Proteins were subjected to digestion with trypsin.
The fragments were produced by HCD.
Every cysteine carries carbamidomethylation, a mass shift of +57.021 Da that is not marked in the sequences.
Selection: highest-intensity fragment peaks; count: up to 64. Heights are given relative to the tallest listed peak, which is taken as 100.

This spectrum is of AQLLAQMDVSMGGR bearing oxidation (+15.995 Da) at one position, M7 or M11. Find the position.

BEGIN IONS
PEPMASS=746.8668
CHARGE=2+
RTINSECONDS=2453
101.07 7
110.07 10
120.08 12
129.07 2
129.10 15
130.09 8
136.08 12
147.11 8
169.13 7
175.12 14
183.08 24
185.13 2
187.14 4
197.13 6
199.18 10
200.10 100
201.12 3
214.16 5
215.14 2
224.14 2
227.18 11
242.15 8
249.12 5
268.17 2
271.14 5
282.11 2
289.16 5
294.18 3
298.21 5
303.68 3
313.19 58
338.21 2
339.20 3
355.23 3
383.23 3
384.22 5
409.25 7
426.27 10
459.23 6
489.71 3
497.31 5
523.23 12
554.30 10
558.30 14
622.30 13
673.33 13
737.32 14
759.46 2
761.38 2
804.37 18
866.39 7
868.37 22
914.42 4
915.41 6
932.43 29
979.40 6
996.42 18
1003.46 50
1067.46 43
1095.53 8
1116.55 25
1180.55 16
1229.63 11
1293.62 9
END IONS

The modification is assigned to M11: AQLLAQMDVSM[Oxidation]GGR. Judged by y5 at 523.23, y6 at 622.30 and y7 at 737.32, the fit is to M11 and not to M7.

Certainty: 0.99
Annotation: 101.07 imm Q, 175.12 y1, 183.08 b2-NH3, 185.13 LA internal, 199.18 LL-CO internal, 200.10 b2, 214.16 QL-CO internal, 227.18 LL internal, 242.15 QL internal, 289.16 y3, 298.21 LLA internal, 313.19 b3, 355.23 QLL internal, 409.25 b4-NH3, 426.27 b4, 459.23 y5-CH4SO, 489.71 y9-H2O^2, 497.31 b5, 523.23 y5, 558.30 y6-CH4SO, 622.30 y6, 673.33 y7-CH4SO, 737.32 y7, 804.37 y8-CH4SO, 868.37 y8, 932.43 y9-CH4SO, 979.40 y9-NH3, 996.42 y9, 1003.46 y10-CH4SO, 1067.46 y10, 1116.55 y11-CH4SO, 1180.55 y11, 1229.63 y12-CH4SO, 1293.62 y12